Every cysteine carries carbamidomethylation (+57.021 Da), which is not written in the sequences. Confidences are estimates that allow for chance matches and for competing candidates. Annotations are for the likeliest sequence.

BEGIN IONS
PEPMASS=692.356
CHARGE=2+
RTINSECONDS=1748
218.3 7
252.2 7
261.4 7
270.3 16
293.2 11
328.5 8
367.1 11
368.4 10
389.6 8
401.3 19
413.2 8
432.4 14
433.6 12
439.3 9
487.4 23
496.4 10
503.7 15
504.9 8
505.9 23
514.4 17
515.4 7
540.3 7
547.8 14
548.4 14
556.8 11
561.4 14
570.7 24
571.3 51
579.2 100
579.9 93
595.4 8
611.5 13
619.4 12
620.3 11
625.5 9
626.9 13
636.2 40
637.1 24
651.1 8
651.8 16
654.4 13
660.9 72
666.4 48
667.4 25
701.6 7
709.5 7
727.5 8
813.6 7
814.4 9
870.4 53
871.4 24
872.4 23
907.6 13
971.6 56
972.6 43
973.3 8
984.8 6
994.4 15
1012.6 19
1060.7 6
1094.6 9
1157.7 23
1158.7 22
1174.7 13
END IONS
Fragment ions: y4 432.4 | y6 666.4 | y7 813.6 | y8 870.4 | y9 971.6 | y10 1157.7 | y10²⁺ 579.2 | y11²⁺ 636.2 | b3 413.2 | b4 514.4 | b5 571.3 | b4-H2O 496.4 | b4 13C 515.4 | y6 13C 667.4 | y8 13C 871.4 | y9 13C 972.6
Plausible peptides:
1. ILWTGM[Oxidation]PHGLDK (very high)
Chemical formula: C63H98N16O17S
Monoisotopic mass: 1382.7017 Da
Bond coverage: 7 of 11
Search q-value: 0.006
Precursor neutral mass: 1382.697 Da

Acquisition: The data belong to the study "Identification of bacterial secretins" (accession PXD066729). Recorded for this sample: material: cell envelope. The proteins were cleaved with trypsin. Acquired on LTQ Orbitrap Elite with CID. Fragment m/z values are accurate only to about 0.5.